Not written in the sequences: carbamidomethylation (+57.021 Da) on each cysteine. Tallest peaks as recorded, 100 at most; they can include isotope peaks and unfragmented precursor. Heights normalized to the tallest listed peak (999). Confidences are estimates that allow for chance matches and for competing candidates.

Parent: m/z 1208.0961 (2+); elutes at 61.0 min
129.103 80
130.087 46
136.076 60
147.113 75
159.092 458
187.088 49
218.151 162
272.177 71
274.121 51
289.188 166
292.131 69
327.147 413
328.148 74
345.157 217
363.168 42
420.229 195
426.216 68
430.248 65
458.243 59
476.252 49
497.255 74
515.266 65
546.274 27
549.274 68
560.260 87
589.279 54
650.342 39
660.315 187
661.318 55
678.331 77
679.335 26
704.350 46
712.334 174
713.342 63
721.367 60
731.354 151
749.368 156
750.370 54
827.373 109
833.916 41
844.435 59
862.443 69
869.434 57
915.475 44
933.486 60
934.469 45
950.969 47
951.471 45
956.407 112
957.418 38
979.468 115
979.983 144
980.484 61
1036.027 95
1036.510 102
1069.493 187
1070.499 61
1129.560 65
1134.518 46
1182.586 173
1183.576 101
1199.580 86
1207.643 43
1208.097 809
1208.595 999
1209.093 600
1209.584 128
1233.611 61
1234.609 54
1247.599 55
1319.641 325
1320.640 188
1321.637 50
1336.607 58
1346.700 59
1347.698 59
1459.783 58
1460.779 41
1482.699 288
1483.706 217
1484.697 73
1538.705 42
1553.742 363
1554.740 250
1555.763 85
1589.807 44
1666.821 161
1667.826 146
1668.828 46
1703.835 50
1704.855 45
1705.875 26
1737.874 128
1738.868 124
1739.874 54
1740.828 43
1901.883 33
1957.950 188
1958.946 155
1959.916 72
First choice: ASWIGYAIAYHLLEDYEMAAK (confident)
Mods: none; Formula: C113H163N25O32S; Monoisotopic mass: 2414.1617 Da; Error: +6.6 ppm; Explained intensity: 86%; Bonds covered: 18 of 20; Measured neutral mass: 2414.178 Da
Ion assignments: 1208.595 p^2+ M+1, 1208.097 p^2+, 1209.093 p^2+ M+2, 159.092 immonium W, 327.147 b3-H2O, 1553.742 y13, 1319.641 y11, 1482.699 y12, 1554.740 y13 M+1, 345.157 b3, 1483.706 y12 M+1, 420.229 y4, 1320.640 y11 M+1, 1957.950 y17, 1069.493 y9, 660.315 y11^2+, 712.334 y6, 1182.586 y10, 289.188 y3, 218.151 y2, 1666.821 y14, 749.368 b7, 1958.946 y17 M+1, 731.354 b7-H2O, 1667.826 y14 M+1, 1737.874 y15, 1209.584 p^2+ M+3, 1738.868 y15 M+1, 979.468 y17^2+, 956.407 y8, 827.373 y7, 1036.027 y18^2+, 1199.580 p-NH3^2+, 129.103 y1-H2O, 678.331 b6, 147.113 y1, 497.255 b5-H2O, 328.148 b3-H2O M+1, 1484.697 y12 M+2, 292.131 internal GYA, 862.443 b8, 549.274 y5, 515.266 b5, 430.248 a4, 713.342 y6 M+1, 1233.611 b11, 1070.499 y9 M+1, 933.486 b9, 721.367 a7, 136.076 immonium Y, 844.435 b8-H2O, 1347.698 b12 M+1, 1346.700 b12, 458.243 b4, 1459.783 b13, 869.434 y15^2+, 1234.609 b11 M+1, 1739.874 y15 M+2, 750.370 b7 M+1, 274.121 internal SW, 1703.835 b15, 1321.637 y11 M+2, 950.969 y16^2+, 1668.828 y14 M+2, 130.087 y1-NH3, 951.471 y16^2+ M+1, 915.475 b9-H2O, 833.916 y14^2+, 1460.779 b13 M+1, 957.418 y8 M+1, 679.335 b6 M+1

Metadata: Derived from Homo sapiens. The protease here was trypsin. Peptides were fragmented with HCD.